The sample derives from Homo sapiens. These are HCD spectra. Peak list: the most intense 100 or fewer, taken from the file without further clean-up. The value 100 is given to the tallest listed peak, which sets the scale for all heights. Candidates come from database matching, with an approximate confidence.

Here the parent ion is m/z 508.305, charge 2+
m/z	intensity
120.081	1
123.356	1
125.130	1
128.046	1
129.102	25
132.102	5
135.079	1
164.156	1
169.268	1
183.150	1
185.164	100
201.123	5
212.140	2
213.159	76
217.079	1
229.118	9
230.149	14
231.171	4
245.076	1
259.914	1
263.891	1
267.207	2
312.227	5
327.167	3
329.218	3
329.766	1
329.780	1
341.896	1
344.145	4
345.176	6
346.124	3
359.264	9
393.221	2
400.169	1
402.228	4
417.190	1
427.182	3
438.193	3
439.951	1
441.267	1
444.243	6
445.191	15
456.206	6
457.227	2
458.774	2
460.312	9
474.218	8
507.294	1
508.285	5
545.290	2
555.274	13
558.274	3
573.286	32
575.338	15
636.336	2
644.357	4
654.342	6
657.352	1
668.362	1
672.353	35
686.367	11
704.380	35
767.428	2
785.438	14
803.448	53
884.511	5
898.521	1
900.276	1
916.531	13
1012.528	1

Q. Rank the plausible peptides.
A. VLVEDTKVL
Reliability: very strong

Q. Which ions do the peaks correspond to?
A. y1 (132.102); y2 (231.171); y3 (359.264); y4 (460.312); y5 (575.338); y6 (704.380); y7 (803.448); y7^2 (402.228); y8 (916.531); y8^2 (458.774); b2 (213.159); b3 (312.227); b4 (441.267); b7 (785.438); b7^2 (393.221); b8 (884.511); y6-H2O (686.367); y8-H2O (898.521); b7-H2O (767.428); a2 (185.164); VE-CO internal (201.123); TK-H2O internal (212.140); DT internal (217.079); VE internal (229.118); TK internal (230.149); ED internal (245.076); DTK-H2O internal (327.167); TKV internal (329.218); VED internal (344.145); DTK internal (345.176); EDT internal (346.124); DTKV internal (444.243); VEDT internal (445.191); LVED internal (457.227); EDTK internal (474.218)

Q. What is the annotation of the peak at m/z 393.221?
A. The signal at m/z 393.221 corresponds to b7^2, namely the first 7 residues (VLVEDTK), charge 2+.

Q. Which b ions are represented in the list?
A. b2, b3, b4, b7 and b8.

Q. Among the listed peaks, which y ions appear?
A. y1, y2, y3, y4, y5, y6, y7 and y8.